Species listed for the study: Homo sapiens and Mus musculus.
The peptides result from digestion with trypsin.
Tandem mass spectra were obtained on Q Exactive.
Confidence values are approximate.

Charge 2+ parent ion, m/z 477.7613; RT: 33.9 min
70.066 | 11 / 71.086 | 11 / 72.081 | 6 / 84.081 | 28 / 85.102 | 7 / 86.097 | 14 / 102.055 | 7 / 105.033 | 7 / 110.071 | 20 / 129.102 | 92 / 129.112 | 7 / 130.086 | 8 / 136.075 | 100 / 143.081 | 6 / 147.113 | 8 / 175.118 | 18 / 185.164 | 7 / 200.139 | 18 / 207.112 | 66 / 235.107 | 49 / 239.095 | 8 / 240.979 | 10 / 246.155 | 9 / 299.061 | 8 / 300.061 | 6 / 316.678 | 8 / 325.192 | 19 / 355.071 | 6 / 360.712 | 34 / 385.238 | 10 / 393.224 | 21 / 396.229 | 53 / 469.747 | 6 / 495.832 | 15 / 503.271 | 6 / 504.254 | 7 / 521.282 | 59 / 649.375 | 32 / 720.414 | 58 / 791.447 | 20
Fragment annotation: imm(K-NH3) 84.08, imm(R) 129.11, imm(Y) 136.08, int(AA) 143.08, y1 175.12, int(AK) 200.14, a2 207.11, b2 235.11, y2 246.16, y5-NH3^2 316.68, y5^2 325.19, y6^2 360.71, y3 393.22, y7^2 396.23, y4-H2O 503.27, y4-NH3 504.25, y4 521.28, y5 649.38, y6 720.41, y7 791.45
Proposed peptide: YAAKQFAR
Est. probability: 99%
Molecular formula: C44H67N13O11 | Error: -0.3 ppm | Neutral mass: 953.508 Da | Residues whose order the peaks leave open: none